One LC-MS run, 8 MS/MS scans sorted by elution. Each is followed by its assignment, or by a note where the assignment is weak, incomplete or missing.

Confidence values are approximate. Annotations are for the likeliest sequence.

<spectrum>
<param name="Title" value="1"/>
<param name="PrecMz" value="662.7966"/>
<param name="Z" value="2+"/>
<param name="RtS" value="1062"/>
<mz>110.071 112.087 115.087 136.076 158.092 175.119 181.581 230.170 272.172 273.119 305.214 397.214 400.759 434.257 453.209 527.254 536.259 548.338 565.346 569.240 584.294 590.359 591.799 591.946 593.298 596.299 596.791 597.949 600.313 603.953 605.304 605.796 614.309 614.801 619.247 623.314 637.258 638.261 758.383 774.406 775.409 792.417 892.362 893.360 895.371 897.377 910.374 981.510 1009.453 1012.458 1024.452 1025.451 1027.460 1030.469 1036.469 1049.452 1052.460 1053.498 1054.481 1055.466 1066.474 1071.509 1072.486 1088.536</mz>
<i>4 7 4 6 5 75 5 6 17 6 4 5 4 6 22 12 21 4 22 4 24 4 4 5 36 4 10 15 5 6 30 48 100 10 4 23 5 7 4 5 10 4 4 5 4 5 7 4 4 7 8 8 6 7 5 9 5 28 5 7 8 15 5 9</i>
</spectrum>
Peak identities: 112.087 = immonium R-NH3; 136.076 = immonium Y; 158.092 = y1-NH3; 175.119 = y1; 273.119 = y2-NH3; 305.214 = whole tag; 434.257 = b1; 453.209 = y3; 590.359 = b2; 637.258 = y5-H3PO4; 774.406 = b4-H3PO4
Rank 1: (tmtpro)-ERS(ph)DYDR (very strong, 98%)
Mods: a TMTpro tag on the N-terminus and phosphorylation on S3
Share of listed intensity explained: 19%
Source protein: Serrate RNA effector molecule homolog (SRRT, Q9BXP5)
Position in protein: 19-25
Taxon: Homo sapiens
Order not fixed by the main ion series: S3-D4, Y5-D6

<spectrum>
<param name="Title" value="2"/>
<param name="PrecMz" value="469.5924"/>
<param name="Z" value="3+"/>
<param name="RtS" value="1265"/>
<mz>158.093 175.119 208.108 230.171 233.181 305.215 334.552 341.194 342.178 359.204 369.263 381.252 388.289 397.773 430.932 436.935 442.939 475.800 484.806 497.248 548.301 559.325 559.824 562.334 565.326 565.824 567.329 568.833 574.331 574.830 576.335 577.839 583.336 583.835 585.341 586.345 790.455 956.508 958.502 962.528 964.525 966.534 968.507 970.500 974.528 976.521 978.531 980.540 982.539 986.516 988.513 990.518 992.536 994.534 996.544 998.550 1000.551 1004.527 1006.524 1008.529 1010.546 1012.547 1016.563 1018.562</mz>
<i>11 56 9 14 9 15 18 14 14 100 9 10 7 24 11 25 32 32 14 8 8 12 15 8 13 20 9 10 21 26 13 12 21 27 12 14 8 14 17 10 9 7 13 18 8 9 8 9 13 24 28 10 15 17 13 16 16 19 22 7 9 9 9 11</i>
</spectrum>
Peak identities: 158.093 = y1-NH3; 175.119 = y1; 305.215 = whole tag; 341.194 = y3-H2O; 342.178 = y3-NH3; 359.204 = y3; 369.263 = b1++; 397.773 = b2++; 436.935 = prec-H3PO4+++; 475.800 = b4-H3PO4++
Rank 1: (tmtpro)-K(tmtpro)GSS(ph)PSR (strong, 90%); else (tmtpro)-K(tmtpro)GS(ph)SPSR (very weak, 5%)
The fragments leave the site open.
Mods: a TMTpro tag on the N-terminus, a TMTpro tag on K1 and phosphorylation on S4
Share of listed intensity explained: 29%
Source protein: Serine/arginine repetitive matrix protein 1 (SRRM1, Q8IYB3)
Position in protein: 662-668
Taxon: Homo sapiens
Order not fixed by the main ion series: S3-S4, P5-S6

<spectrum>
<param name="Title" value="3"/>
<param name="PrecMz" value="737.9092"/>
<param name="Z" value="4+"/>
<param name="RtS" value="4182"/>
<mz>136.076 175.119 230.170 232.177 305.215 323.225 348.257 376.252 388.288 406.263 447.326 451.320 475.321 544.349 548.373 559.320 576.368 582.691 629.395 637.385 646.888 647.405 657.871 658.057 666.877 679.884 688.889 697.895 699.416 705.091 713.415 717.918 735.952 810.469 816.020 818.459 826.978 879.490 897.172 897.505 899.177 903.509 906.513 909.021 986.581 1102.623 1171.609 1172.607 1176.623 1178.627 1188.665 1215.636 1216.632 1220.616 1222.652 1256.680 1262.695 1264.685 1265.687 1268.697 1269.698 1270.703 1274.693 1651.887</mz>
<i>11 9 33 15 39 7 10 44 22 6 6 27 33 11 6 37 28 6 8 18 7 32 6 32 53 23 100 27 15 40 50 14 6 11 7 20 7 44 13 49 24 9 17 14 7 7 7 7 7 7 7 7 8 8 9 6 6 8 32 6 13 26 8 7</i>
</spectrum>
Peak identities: 136.076 = immonium Y; 305.215 = whole tag; 348.257 = a1; 376.252 = b1; 447.326 = a2; 451.320 = y1; 475.321 = b2; 544.349 = y6+++; 548.373 = a3; 576.368 = b3; 582.691 = y7+++; 629.395 = b4-H2O; 637.385 = y3; 647.405 = b4; 658.057 = y9+++; 713.415 = prec-H3PO4++++; 810.469 = b5; 816.020 = y6++; 879.490 = b6-H3PO4; 986.581 = y9++; 1102.623 = y11-H3PO4++; 1176.623 = b13-NH3++; 1178.627 = y12-NH3++; 1188.665 = y13-H3PO4++; 1220.616 = b9-H3PO4
Rank 1: (tmtpro)-AVTAYS(ph)PEDEK(tmtpro)K(tmtpro)GEK(tmtpro) (very strong, 99%)
Mods: a TMTpro tag on the N-terminus, phosphorylation on S6, a TMTpro tag on K11, a TMTpro tag on K12 and a TMTpro tag on K15
Share of listed intensity explained: 39%
Source protein: Uncharacterized protein KIAA0513 (KIAA0513, O60268)
Position in protein: 274-288
Taxon: Homo sapiens
Order not fixed by the main ion series: P7-E8, E10-K12, G13-E14

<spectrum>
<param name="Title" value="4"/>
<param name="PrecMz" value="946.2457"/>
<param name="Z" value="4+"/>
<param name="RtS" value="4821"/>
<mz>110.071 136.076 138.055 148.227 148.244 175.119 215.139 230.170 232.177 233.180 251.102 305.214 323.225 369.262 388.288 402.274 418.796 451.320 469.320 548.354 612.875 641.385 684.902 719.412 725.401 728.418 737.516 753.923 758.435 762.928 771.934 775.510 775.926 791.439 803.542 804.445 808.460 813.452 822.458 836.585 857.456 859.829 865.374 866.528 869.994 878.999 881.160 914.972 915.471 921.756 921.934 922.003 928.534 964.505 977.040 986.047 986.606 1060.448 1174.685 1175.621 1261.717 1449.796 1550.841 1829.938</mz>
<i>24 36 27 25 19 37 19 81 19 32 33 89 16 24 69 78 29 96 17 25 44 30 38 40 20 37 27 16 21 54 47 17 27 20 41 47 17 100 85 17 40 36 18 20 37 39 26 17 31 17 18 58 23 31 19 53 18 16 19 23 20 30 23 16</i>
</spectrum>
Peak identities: 136.076 = immonium Y; 215.139 = int TL; 305.214 = whole tag; 369.262 = b1++; 402.274 = y4++; 418.796 = b2++; 451.320 = y1; 469.320 = b3++; 548.354 = b5++; 612.875 = b6++; 641.385 = b7++; 684.902 = b8++; 719.412 = b9-H2O++; 725.401 = y12-H3PO4++; 728.418 = b9++; 737.516 = b1; 762.928 = b10-H2O++; 771.934 = b10++; 775.926 = y13-H3PO4++; 803.542 = y4; 813.452 = b11-H2O++; 822.458 = b11++; 836.585 = b2; 857.456 = y14-H3PO4++; 869.994 = b12-H2O++; 878.999 = b12++; 914.972 = y15-H3PO4++; 915.471 = y15-H3PO4++ 13C; 921.756 = prec-H3PO4++++; 922.003 = prec-H3PO4++++ 13C; 928.534 = b13++; 964.505 = y16-H3PO4++; 977.040 = b14-H2O++; 986.047 = b14++; 986.606 = y7-H3PO4; 1174.685 = y9-H3PO4; 1261.717 = y10-H3PO4; 1449.796 = y12-H3PO4; 1550.841 = y13-H3PO4
Rank 1: (tmtpro)-K(tmtpro)VTGTEGSSSTLVDYTSTSSTGGS(ph)PVRK(tmtpro) (strong, 95%)
Mods: a TMTpro tag on the N-terminus, a TMTpro tag on K1, phosphorylation on S24 and a TMTpro tag on K28
Share of listed intensity explained: 68%
Source protein: E3 ubiquitin-protein ligase RBBP6 (RBBP6, Q7Z6E9)
Position in protein: 1254-1281
Taxon: Homo sapiens
Order not fixed by the main ion series: G4-T5, Y15-S24, P25-R27

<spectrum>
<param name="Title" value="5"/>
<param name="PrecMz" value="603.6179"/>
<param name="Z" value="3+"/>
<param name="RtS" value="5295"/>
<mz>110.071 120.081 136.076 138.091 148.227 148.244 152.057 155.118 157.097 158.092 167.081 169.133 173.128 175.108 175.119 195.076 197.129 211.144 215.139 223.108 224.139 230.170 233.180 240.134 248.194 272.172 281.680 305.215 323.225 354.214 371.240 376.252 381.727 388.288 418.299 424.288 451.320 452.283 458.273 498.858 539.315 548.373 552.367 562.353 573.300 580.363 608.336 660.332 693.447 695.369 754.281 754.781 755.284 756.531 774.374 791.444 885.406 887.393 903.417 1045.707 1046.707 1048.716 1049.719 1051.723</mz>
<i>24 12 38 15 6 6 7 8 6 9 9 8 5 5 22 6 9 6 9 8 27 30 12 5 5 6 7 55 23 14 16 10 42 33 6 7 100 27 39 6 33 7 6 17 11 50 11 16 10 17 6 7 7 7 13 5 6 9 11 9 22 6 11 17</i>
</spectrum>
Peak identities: 120.081 = immonium F; 158.092 = y1-NH3; 175.119 = y1; 305.215 = whole tag; 354.214 = y3-NH3; 371.240 = y3; 424.288 = a1; 452.283 = b1; 458.273 = y4; 539.315 = b2; 573.300 = y5; 608.336 = b3-H3PO4; 660.332 = y6; 695.369 = b4-H3PO4; 774.374 = y7; 885.406 = y8-H2O; 903.417 = y8
Rank 1: (tmtpro)-FSS(ph)SIENSDSPVR (moderate, 65%); else (tmtpro)-FSSS(ph)IENSDSPVR (very weak, 35%)
The fragments leave the site open.
Source protein: Supervillin (SVIL, O95425)
Position in protein: 911-923
Taxon: Homo sapiens

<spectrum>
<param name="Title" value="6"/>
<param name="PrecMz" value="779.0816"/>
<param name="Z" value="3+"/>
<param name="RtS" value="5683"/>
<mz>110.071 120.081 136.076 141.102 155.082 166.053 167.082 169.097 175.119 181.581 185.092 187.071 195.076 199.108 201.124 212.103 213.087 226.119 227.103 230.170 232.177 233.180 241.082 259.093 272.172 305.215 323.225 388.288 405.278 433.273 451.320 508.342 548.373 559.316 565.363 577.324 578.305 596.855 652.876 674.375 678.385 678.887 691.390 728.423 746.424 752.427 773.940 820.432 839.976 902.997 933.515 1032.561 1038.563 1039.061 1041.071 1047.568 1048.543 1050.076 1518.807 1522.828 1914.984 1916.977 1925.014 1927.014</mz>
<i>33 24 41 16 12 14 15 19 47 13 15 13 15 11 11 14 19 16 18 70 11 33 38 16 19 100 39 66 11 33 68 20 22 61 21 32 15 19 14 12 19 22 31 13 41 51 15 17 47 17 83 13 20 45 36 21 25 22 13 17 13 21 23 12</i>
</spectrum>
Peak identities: 120.081 = immonium F; 175.119 = y1; 305.215 = whole tag; 405.278 = a1; 433.273 = b1; 559.316 = b3-H3PO4; 578.305 = y4; 652.876 = b7-H3PO4++; 691.390 = y5; 746.424 = prec-H3PO4+++; 773.940 = b9-H3PO4++; 820.432 = y6; 839.976 = y11++; 902.997 = y13-H3PO4++; 933.515 = y7; 1048.543 = y8
Rank 1: (tmtpro)-QGS(ph)PTK(tmtpro)DIEIQFQR (strong, 90%); else (tmtpro)-QGSPT(ph)K(tmtpro)DIEIQFQR (very weak, 5%)
The fragments leave the site open.
Mods: a TMTpro tag on the N-terminus, phosphorylation on S3 and a TMTpro tag on K6
Share of listed intensity explained: 34%
Source protein: Rho guanine nucleotide exchange factor TIAM2 (TIAM2, Q8IVF5)
Position in protein: 1581-1594
Taxon: Homo sapiens
Order not fixed by the main ion series: G2-S3, P4-K6, Q11-Q13

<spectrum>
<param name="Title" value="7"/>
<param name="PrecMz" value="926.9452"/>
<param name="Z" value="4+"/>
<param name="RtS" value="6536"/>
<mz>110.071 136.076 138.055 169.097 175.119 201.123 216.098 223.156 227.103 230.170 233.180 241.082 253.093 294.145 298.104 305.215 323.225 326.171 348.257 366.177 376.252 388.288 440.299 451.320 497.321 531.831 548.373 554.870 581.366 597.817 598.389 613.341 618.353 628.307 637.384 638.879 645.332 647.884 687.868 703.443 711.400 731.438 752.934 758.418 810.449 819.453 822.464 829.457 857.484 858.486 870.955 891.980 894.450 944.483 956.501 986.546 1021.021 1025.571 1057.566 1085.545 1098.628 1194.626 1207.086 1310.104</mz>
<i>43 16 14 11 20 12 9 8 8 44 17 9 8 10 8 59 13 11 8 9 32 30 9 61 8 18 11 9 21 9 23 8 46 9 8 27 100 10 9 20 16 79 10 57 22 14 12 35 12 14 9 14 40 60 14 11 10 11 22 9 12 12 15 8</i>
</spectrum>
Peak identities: 110.071 = immonium H; 136.076 = immonium Y; 253.093 = int DH; 305.215 = whole tag; 348.257 = a1; 366.177 = int DHL; 376.252 = b1; 440.299 = b3++; 451.320 = y1; 497.321 = b4++; 531.831 = b5-H3PO4++; 581.366 = y2-NH3; 597.817 = y7++; 598.389 = y2; 638.879 = b7-H3PO4++; 687.868 = b7++; 752.934 = b9-H3PO4++; 758.418 = y3; 810.449 = b10-H3PO4++; 829.457 = y4; 891.980 = b11-H3PO4++; 944.483 = y5; 956.501 = b12-H3PO4++; 1021.021 = b13-H3PO4++; 1057.566 = y6; 1085.545 = b14-H3PO4++; 1194.626 = y7; 1207.086 = b16-H3PO4++
Rank 1: (tmtpro)-AAK(tmtpro)NS(ph)VDLDDYEEEQDHLDAC(cam)FK(tmtpro) (very strong, 99%)
Mods: a TMTpro tag on the N-terminus, a TMTpro tag on K3, phosphorylation on S5, carbamidomethylation on C21 and a TMTpro tag on K23
Share of listed intensity explained: 48%
Source protein: Lysine-specific demethylase PHF2 (PHF2, O75151)
Position in protein: 849-871
Taxon: Homo sapiens
Order not fixed by the main ion series: A2-K3, S5-D7, L8-D16

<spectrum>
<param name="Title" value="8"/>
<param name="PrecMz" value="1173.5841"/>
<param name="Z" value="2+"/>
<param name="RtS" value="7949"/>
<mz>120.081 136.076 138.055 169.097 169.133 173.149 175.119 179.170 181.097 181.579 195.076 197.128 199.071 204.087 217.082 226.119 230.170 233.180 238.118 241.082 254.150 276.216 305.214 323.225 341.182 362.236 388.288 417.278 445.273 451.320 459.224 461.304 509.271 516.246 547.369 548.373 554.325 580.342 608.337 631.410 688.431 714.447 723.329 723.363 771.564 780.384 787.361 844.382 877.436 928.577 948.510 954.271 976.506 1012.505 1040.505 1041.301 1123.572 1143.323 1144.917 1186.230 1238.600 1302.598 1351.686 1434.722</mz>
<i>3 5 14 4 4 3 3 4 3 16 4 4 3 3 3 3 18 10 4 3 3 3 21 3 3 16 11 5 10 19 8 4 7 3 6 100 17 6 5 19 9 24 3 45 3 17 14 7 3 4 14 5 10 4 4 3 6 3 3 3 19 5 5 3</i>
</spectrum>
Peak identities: 120.081 = immonium F; 136.076 = immonium Y; 254.150 = int GPV; 305.214 = whole tag; 362.236 = b1; 445.273 = b2-CH4SO; 451.320 = y1; 459.224 = int PVFD; 509.271 = b2; 548.373 = y2; 608.337 = b3-CH4SO; 631.410 = y3-H3PO4; 723.363 = b4-CH4SO; 780.384 = b5-CH4SO; 787.361 = b4; 844.382 = b5; 877.436 = b6-CH4SO; 976.506 = b7-CH4SO; 1012.505 = a7; 1040.505 = b7; 1123.572 = b8-CH4SO; 1238.600 = b9-CH4SO; 1302.598 = b9; 1351.686 = b10-CH4SO
Rank 1: (tmtpro)-GM(ox)YDGPVFDLTTT(ph)PK(tmtpro) (strong, 95%)
Mods: a TMTpro tag on the N-terminus, oxidation on M2, phosphorylation on T13 and a TMTpro tag on K15
Share of listed intensity explained: 60%
Source protein: Dihydropyrimidinase-related protein 3 (DPYSL3, Q14195)
Position in protein: 497-511
Taxon: Homo sapiens
Order not fixed by the main ion series: Y3-D4, P6-V7, F8-D9, L10-T13

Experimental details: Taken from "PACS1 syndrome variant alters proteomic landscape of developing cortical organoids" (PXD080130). This one is from Homo sapiens. Experimental condition: material: cortical organoids. Proteolysis: trypsin. Acquired on Orbitrap Fusion Lumos with HCD.